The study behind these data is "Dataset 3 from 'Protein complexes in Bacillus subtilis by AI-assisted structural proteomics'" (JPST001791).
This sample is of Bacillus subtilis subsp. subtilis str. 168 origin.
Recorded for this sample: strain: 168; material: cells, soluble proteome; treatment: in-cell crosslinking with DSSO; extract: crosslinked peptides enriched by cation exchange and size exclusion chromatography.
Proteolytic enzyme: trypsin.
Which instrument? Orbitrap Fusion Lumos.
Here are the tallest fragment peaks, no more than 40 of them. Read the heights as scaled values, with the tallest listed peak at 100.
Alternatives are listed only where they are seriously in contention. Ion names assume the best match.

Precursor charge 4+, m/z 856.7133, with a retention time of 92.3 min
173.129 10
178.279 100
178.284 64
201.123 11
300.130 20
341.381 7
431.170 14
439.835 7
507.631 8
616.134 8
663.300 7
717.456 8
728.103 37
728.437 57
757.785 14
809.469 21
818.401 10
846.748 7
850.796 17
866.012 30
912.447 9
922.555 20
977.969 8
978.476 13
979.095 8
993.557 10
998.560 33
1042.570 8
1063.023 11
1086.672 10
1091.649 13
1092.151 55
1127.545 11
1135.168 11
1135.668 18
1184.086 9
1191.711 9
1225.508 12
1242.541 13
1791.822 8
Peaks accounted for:
* 300.13 = b3
* 431.17 = b4
* 728.10 = y21+++
* 728.44 = y21+++ isotope
* 809.47 = y16++
* 866.01 = y17++
* 922.56 = y18++
* 979.10 = y19++
* 998.56 = y29+++
* 1091.65 = y21++
* 1135.17 = y22++
* 1135.67 = y22++ isotope
* 1191.71 = y23++
* 1225.51 = b12-NH3
* 1242.54 = b12
Hits:
#1 GNQMPDDVNALSPQIIIGAQYIQTAGVALGLKK: 45%
#2 GNQMPDDVNALSPQIIIGAQYIQTAGVALGIKK: 45%